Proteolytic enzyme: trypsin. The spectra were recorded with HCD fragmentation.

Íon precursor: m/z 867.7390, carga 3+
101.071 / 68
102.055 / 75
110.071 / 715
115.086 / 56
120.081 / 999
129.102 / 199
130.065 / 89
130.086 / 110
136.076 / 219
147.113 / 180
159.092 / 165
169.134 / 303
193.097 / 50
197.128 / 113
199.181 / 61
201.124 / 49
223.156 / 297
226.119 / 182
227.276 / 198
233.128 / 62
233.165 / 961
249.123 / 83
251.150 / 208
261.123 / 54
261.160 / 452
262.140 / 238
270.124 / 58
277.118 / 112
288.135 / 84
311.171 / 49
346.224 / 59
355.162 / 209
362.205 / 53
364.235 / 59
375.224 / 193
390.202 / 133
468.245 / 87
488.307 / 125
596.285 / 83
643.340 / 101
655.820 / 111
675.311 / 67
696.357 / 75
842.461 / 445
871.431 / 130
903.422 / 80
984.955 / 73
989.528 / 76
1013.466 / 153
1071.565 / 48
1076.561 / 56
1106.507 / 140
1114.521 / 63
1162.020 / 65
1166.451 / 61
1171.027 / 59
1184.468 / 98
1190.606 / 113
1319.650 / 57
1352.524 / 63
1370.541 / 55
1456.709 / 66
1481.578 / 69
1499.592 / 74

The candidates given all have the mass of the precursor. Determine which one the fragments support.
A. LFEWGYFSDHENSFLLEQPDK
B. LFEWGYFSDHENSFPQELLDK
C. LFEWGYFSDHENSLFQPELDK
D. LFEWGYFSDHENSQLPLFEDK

LFEWGYFSDHENSFPQELLDK, listed as B. How many b and y ions does each candidate match? 15 for A, 17 for B, 15 for C and 14 for D.

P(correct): 99%
Ion assignments:
* 101.07 = imm(Q)
* 102.06 = imm(E)
* 110.07 = imm(H)
* 120.08 = imm(F)
* 129.10 = y1-18
* 130.09 = y1-17
* 136.08 = imm(Y)
* 147.11 = y1
* 159.09 = imm(W)
* 226.12 = internal PQ
* 233.17 = a2
* 249.12 = internal FE-28
* 261.16 = b2
* 262.14 = y2
* 277.12 = internal FE
* 355.16 = internal PQE
* 362.21 = a3
* 375.22 = y3
* 390.20 = b3
* 468.25 = internal PQEL
* 488.31 = y4
* 696.36 = internal PQELLD
* 842.46 = y7
* 903.42 = y15^2+
* 984.96 = y16^2+
* 989.53 = y8
* 1013.47 = y17^2+
* 1076.56 = y9
* 1106.51 = y18^2+
* 1162.02 = b19-17^2+
* 1171.03 = y19^2+
* 1190.61 = y10
* 1319.65 = y11
* 1456.71 = y12